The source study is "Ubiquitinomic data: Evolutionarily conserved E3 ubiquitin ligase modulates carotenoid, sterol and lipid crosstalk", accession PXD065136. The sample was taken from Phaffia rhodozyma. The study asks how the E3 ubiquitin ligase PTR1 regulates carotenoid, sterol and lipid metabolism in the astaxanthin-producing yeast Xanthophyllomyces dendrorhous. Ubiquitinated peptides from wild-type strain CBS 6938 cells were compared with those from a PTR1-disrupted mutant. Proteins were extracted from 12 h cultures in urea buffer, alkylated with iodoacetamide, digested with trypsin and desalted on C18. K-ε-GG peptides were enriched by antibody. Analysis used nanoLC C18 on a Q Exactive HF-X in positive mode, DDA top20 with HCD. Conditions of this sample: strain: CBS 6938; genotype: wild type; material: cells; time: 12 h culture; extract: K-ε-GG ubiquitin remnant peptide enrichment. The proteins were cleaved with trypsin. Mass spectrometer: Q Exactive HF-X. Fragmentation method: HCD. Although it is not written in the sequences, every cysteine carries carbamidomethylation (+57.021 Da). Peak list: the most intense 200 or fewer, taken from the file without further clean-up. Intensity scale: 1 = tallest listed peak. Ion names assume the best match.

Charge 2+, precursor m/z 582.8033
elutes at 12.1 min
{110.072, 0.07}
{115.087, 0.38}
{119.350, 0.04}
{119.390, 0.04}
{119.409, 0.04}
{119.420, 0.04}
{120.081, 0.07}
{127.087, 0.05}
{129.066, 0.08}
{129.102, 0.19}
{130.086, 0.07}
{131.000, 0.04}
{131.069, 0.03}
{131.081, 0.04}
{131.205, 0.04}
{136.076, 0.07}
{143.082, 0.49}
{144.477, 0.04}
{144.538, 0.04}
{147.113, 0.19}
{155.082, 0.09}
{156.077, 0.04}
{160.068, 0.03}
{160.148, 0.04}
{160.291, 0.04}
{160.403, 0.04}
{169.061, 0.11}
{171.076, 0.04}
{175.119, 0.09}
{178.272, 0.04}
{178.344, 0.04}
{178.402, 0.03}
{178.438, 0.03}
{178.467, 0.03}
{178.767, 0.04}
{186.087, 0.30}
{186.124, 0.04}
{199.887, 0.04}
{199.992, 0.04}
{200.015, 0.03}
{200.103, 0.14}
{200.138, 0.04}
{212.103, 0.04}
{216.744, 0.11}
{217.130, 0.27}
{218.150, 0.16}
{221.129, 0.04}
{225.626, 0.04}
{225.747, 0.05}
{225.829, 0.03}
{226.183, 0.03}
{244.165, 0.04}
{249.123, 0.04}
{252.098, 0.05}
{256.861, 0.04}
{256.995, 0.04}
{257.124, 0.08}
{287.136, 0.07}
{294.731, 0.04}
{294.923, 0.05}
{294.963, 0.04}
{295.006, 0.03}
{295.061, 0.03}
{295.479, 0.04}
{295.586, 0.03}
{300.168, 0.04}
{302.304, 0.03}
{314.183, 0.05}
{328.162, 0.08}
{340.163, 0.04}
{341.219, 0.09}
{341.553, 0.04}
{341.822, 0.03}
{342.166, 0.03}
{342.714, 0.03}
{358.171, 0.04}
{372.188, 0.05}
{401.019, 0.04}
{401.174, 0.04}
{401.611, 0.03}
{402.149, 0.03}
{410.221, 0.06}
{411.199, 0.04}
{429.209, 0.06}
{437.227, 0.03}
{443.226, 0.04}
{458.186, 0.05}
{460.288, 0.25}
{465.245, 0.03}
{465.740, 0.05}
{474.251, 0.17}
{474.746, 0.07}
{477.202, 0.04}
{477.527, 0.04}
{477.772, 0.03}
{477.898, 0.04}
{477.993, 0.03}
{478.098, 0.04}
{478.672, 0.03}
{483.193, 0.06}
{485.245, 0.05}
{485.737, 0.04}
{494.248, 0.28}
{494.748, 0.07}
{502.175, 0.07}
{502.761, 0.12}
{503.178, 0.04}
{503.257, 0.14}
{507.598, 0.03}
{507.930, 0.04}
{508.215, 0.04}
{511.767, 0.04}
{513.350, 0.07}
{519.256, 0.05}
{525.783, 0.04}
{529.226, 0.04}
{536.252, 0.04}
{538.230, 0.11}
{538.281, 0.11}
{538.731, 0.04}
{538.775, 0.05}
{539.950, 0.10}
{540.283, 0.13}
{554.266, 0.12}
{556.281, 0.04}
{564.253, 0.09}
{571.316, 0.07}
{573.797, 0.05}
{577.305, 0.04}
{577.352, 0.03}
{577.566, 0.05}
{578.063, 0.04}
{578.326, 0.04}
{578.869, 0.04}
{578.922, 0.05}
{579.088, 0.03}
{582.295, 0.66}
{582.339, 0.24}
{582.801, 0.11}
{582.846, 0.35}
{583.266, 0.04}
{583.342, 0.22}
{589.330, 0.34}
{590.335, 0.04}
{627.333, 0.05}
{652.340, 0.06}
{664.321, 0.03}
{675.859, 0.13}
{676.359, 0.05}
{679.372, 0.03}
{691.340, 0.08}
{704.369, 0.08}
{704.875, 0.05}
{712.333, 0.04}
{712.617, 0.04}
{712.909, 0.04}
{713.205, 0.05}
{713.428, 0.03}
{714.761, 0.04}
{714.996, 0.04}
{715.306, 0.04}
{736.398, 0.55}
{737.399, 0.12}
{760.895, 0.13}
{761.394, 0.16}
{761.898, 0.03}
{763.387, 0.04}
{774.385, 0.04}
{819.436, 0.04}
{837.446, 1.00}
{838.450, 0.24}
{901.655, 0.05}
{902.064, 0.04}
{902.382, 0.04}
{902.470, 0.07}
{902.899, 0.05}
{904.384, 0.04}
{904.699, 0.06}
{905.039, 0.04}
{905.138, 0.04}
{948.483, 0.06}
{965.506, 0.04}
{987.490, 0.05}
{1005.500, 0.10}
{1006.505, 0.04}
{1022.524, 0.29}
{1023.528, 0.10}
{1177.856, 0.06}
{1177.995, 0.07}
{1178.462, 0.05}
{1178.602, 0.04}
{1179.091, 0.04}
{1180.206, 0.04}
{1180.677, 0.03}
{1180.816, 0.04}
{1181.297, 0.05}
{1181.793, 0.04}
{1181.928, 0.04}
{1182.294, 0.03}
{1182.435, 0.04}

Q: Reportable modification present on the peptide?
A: Yes, it has a diglycine remnant of ubiquitin on K8.

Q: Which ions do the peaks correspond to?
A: 147.113 is y1 +K, 218.150 is y2 +A, 460.288 is y3 +K[GG], 589.330 is y4 +E, 736.398 is y5 +F, 837.446 is y6 +T, 965.506 is y7 +Q, 1022.524 is y8 +G, 511.767 is y8^2+, 143.082 is b2 +AA, 200.103 is b3 +G, 328.162 is b4 +Q, 429.209 is b5 +T, 129.102 is y1-H2O, 130.086 is y1-NH3, 200.138 is y2-H2O, 571.316 is y4-H2O, 819.436 is y6-H2O, 410.221 is y6-H2O^2+, 948.483 is y7-NH3, 474.251 is y7-H2O^2+, 474.746 is y7-NH3^2+, 1005.500 is y8-NH3, 502.761 is y8-H2O^2+, 503.257 is y8-NH3^2+, 538.281 is y9-H2O^2+, 538.775 is y9-NH3^2+, 411.199 is b5-H2O, 115.087 is a2, 300.168 is a4, 573.797 is p-H2O^2+, 582.801 is p^2+, 129.066 is int(AG), 186.087 is int(GQ), 221.129 is int(TF-CO), 249.123 is int(TF), 257.124 is int(AGQ), 287.136 is int(GQT), 314.183 is int(K[GG]A), 358.171 is int(AGQT), 372.188 is int(EK[GG]), 443.226 is int(EK[GG]A), 519.256 is int(FEK[GG]), 120.081 is imm. F, 590.335 is y4 isotope, 737.399 is y5 isotope, 838.450 is y6 isotope, 1006.505 is y8-NH3 isotope, 1023.528 is y8 isotope

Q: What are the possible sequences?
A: AAGQTFEK[GG]AK
Assignment confidence: 0.99
Close rivals: none in contention

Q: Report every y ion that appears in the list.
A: y1, y2, y3, y4, y5, y6, y7 and y8.

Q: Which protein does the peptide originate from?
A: Secretory carrier membrane protein (A0A0F7SFR6), residues 247 to 256.